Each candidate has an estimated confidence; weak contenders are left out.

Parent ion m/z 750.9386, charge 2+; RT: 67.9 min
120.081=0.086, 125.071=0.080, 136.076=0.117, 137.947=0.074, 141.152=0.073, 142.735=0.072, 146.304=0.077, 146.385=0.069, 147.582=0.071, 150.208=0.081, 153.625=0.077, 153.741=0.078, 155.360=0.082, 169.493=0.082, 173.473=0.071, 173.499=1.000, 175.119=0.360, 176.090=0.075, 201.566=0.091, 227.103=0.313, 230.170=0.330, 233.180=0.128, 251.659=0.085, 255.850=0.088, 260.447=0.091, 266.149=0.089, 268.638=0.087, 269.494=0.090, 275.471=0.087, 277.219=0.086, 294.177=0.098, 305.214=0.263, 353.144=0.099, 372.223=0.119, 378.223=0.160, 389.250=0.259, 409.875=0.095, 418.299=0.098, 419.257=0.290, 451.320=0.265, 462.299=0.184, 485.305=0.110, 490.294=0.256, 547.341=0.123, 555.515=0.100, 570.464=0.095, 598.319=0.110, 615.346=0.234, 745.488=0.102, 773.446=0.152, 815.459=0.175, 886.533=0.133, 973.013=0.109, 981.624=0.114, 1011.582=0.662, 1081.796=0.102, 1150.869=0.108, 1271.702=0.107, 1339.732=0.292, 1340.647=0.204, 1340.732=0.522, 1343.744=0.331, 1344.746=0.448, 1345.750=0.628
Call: (tmtpro)-NAPVSLPELTR
Confidence in the match: high, 99%
Modifications: a TMTpro tag on the N-terminus; Error: -0.4 ppm; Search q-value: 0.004; Observed mass: 1499.863 Da
Ions assigned: y(1) at 175.119 | y(3) at 389.250 | y(5) at 615.346 | y(7) at 815.459 | y(9) at 1011.582 | b(1) at 419.257 | b(2) at 490.294 | b(5) at 773.446 | b(6) at 886.533 | y(3)-NH3 at 372.223 | y(5)-NH3 at 598.319 | a(2) at 462.299 | intact tag at 305.214

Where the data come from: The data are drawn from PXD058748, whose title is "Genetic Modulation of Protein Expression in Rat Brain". The sample is from Rattus norvegicus. Conditions of this sample: material: whole brain. Digested with trypsin. Peptides were fragmented with HCD and the spectra were recorded on Orbitrap Fusion.